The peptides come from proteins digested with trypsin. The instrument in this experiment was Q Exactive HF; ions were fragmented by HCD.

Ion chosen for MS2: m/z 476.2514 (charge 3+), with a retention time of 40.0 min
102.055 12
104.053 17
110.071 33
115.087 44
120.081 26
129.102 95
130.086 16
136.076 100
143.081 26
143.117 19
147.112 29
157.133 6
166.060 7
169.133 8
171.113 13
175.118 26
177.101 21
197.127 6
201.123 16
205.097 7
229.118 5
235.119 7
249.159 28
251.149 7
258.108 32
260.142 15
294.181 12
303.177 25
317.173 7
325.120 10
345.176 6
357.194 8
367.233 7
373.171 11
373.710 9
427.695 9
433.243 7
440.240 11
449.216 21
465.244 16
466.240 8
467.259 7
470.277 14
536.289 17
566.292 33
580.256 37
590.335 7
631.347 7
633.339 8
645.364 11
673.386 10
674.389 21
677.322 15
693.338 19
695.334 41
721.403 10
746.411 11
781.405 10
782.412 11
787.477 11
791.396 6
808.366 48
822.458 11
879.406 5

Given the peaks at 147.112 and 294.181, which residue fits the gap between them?
The spacing of 147.069 matches phenylalanine (F), whose residue mass is 147.068.

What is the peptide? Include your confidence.
* MKIYPVETGNFK (secure, 99%)

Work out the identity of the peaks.
- imm E, 102.055
- imm M, 104.053
- imm F, 120.081
- y1-H2O, 129.102
- y1-NH3, 130.086
- imm Y, 136.076
- y1, 147.112
- b2, 260.142
- y2, 294.181
- b5 2+, 317.173
- y4, 465.244
- b4, 536.289
- y5, 566.292
- b5, 633.339
- y6-H2O, 677.322
- y6, 695.334

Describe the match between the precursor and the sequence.
Theory gives m/z 476.2515; the error is then -0.2 ppm.